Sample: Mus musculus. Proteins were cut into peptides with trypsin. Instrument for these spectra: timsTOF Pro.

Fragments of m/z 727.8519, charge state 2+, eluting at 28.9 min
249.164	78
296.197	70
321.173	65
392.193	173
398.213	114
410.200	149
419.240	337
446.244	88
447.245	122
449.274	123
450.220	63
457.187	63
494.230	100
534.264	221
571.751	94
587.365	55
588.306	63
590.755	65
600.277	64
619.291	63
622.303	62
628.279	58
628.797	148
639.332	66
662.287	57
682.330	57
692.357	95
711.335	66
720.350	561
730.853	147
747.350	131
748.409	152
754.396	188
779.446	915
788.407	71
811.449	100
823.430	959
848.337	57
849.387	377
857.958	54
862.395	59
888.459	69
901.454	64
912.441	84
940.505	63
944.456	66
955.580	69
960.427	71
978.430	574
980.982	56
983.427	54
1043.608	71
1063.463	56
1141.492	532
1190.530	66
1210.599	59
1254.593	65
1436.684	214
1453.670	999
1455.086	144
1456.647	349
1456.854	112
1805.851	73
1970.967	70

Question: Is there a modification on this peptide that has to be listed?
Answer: The answer is no.

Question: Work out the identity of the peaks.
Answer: [(296.197, "b_3-H2O"), (419.240, "y_3"), (534.264, "y_4"), (588.306, "b_5-H2O"), (720.350, "y_5"), (849.387, "y_6"), (960.427, "y_7-H2O"), (978.430, "y_7"), (1141.492, "y_8")]

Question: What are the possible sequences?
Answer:
- LSIYEEWDPFR (99%)

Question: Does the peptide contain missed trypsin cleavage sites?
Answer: Zero missed sites.